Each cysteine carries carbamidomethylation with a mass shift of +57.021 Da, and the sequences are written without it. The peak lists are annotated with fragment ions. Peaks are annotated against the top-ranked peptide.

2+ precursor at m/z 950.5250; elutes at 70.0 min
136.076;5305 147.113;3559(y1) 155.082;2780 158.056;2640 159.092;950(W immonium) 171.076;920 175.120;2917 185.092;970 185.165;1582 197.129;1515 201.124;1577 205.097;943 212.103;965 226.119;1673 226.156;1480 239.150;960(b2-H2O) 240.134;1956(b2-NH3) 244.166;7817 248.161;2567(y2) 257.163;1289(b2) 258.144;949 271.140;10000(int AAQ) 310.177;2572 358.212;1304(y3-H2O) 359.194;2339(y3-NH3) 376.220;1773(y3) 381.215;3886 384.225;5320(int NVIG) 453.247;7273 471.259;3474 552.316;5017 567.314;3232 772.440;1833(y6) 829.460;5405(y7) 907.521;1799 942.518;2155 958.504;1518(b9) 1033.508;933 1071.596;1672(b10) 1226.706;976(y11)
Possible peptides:
1. KQFAAQANVIGPWIQTK, 99%
Elemental formula: C88H138N24O23
Error: -0.6 ppm
Species: Felis catus

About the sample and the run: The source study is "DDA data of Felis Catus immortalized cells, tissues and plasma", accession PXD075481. The sample was taken from Felis catus. Experimental condition: material: brain tissue; health: healthy. The enzyme used for digestion was trypsin. Instrument = Q Exactive HF; fragmentation = HCD.